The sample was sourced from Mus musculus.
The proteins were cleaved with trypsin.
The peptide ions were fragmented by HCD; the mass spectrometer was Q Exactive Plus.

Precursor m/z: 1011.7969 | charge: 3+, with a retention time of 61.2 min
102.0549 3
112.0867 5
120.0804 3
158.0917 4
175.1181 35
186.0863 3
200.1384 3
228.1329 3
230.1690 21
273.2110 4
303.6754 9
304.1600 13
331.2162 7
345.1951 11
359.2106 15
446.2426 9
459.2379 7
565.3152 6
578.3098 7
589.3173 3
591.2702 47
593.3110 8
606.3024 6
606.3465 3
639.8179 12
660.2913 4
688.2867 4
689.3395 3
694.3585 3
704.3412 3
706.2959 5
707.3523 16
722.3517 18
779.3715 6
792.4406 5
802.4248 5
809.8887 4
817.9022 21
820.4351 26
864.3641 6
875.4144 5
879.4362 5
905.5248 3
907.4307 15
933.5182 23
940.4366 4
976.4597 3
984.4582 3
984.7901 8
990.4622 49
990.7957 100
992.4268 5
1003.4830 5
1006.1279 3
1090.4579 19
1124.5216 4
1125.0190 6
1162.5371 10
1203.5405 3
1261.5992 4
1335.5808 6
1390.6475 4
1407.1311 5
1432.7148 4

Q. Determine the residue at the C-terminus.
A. Arginine (R)

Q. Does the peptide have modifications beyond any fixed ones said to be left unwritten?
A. Yes. Reportable: a TMT 6/10/11-plex tag on the N-terminus, oxidation on M7 and carbamidomethylation on C17.

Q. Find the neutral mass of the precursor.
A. The value is 3032.369 Da, the product of (m/z − 1.00728) and 3.

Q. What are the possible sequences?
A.
1) (tmt)-ESFEGQM(ox)TEDNIEVGIC(cam)NEAGFRR, very strong, 99%

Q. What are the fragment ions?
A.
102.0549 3 E immonium
112.0867 5 R-NH3 immonium
120.0804 3 F immonium
158.0917 4 y(1)-NH3
175.1181 35 y(1)
186.0863 3 ?
200.1384 3 ?
228.1329 3 ?
230.1690 21 intact tag
273.2110 4 ?
303.6754 9 y(5)++
304.1600 13 ?
331.2162 7 y(2)
345.1951 11 ?
359.2106 15 b(1)
446.2426 9 b(2)
459.2379 7 ?
565.3152 6 a(3)
578.3098 7 ?
589.3173 3 y(5)-NH3
591.2702 47 ?
593.3110 8 b(3)
606.3024 6 ?
606.3465 3 y(5)
639.8179 12 y(11)++
660.2913 4 ?
688.2867 4 ?
689.3395 3 ?
694.3585 3 a(4)
704.3412 3 y(12)++
706.2959 5 ?
707.3523 16 ?
722.3517 18 b(4)
779.3715 6 b(5)
792.4406 5 ?
802.4248 5 ?
809.8887 4 ?
817.9022 21 y(14)++
820.4351 26 ?
864.3641 6 ?
875.4144 5 y(15)++
879.4362 5 a(6)
905.5248 3 ?
907.4307 15 b(6)
933.5182 23 ?
940.4366 4 ?
976.4597 3 ?
984.4582 3 ?
984.7901 8 ?
990.4622 49 y(17)++
990.7957 100 ?
992.4268 5 y(8)-NH3
1003.4830 5 ?
1006.1279 3 precursor-NH3+++
1090.4579 19 ?
1124.5216 4 ?
1125.0190 6 ?
1162.5371 10 y(10)-NH3
1203.5405 3 ?
1261.5992 4 y(11)-NH3
1335.5808 6 b(10)-CH4SO
1390.6475 4 y(12)-NH3
1407.1311 5 ?
1432.7148 4 ?

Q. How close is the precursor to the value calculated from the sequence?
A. The mass error is -3.9 ppm, as the calculated m/z is 1011.8008.

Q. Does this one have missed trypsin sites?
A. 1 missed: after R23.